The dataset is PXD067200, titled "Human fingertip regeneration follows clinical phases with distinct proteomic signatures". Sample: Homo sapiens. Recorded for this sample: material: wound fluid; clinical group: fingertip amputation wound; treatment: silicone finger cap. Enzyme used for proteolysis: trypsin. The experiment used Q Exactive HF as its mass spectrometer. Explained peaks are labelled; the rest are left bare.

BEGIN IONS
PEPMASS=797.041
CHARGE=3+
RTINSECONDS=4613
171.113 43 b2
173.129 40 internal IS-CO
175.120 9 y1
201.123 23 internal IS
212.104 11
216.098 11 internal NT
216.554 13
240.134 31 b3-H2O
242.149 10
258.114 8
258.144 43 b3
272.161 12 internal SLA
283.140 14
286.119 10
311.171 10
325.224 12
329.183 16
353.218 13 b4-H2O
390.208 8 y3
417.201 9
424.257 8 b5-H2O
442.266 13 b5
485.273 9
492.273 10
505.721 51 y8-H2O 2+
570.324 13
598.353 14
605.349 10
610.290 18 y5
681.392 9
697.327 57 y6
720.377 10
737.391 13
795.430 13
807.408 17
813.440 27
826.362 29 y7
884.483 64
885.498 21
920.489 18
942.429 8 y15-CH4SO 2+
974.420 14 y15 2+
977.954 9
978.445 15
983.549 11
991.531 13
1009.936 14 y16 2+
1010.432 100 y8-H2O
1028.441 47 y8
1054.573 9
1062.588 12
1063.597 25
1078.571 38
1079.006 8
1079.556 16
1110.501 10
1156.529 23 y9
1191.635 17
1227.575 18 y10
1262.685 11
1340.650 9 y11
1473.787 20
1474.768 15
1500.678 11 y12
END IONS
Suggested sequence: GISLANWM(ox)C(cam)LAKW(ox)ESGYNTR 0.75 / GISLANW(ox)MC(cam)LAKW(ox)ESGYNTR 0.15
Source protein: Lysozyme C (LYZ, P61626) | Protein positions: 40-59